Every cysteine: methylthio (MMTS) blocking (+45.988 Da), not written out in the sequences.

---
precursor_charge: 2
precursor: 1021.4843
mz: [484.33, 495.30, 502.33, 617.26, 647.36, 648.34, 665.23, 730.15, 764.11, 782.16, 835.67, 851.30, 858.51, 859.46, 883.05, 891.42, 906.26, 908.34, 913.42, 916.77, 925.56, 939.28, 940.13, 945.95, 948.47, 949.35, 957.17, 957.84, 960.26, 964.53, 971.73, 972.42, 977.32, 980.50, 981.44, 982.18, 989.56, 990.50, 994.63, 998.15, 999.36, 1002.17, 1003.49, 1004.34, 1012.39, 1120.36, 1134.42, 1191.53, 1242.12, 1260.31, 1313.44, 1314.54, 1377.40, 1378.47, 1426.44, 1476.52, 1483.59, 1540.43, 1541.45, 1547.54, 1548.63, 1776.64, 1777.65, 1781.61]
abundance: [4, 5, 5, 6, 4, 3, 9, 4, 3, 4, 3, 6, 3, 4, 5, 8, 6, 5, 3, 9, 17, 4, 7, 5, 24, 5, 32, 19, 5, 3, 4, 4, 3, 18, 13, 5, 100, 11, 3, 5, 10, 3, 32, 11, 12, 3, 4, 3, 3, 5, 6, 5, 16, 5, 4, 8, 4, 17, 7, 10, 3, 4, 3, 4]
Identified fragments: 502.33 y4, 617.26 y5, 730.15 y6, 858.51 y7, 1191.53 y10, 1377.40 y12, 1476.52 y13, 1547.54 y14, 1776.64 y16, 957.17 y17^2, 665.23 b6, 851.30 b8, 998.15 b9, 1540.43 b14, 1781.61 b16, 647.36 b6-H2O, 980.50 b9-H2O, 948.47 b17^2 or y17-H2O^2, 1012.39 precursor-H2O^2, 981.44 b9-H2O isotope, 1378.47 y12 isotope, 1541.45 b14 isotope, 1548.63 y14 isotope, 1777.65 y16 isotope
Matches:
- KHNDAVGEM[Oxidation]GEQIDQLNK - 0.99
Mods: oxidation on M9; Calculated mass: 2040.9535 Da; Mass error: +0.3 ppm; Share of listed intensity explained: 39%; Source protein: Myosin heavy chain, muscle (BEMITA_LOCUS1370, A0A9P0A0Z4); Position in protein: 1197-1214; Precursor neutral mass: 2040.954 Da

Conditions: Origin (species): Bemisia tabaci. Conditions of this sample: material: whole adult insects; medium: cotton seedlings. The enzyme used for digestion was trypsin. MS/MS acquired on LTQ Orbitrap Velos. Expect fragment mass errors of up to 0.5 m/z.